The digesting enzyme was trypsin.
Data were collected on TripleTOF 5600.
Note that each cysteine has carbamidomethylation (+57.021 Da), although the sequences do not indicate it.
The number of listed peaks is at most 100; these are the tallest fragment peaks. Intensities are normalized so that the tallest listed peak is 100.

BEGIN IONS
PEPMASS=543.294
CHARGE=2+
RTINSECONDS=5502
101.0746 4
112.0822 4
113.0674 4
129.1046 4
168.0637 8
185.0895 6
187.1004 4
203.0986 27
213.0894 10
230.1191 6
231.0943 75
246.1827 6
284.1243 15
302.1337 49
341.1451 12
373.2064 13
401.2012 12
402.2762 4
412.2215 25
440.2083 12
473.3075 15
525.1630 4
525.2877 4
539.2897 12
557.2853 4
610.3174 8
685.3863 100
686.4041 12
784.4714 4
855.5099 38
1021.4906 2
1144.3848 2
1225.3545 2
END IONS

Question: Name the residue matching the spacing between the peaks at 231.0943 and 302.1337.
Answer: Observed difference: 71.0394. Matching residue: alanine (A). Residue mass: 71.0371.

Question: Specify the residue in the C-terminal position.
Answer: Lysine, i.e. K.

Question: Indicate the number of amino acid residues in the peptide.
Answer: Residues: 11.

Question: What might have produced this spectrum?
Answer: {"TEAVPDAGVVK": 0.99}

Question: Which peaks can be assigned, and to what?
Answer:
203.0986 → a2
213.0894 → b2-H2O
231.0943 → b2
246.1827 → y2
284.1243 → b3-H2O
302.1337 → b3
341.1451 → int(PDAG)
373.2064 → a4
401.2012 → b4
402.2762 → y4
473.3075 → y5
685.3863 → y7
784.4714 → y8
855.5099 → y9

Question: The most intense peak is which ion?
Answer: m/z 685.3863: y7, the last 7 residues (PDAGVVK), charge 1+.

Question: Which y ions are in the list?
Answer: y2, y4, y5, y7, y8 and y9.

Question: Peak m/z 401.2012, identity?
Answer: The signal at m/z 401.2012 is annotated b4: the first 4 residues (TEAV), charge 1+.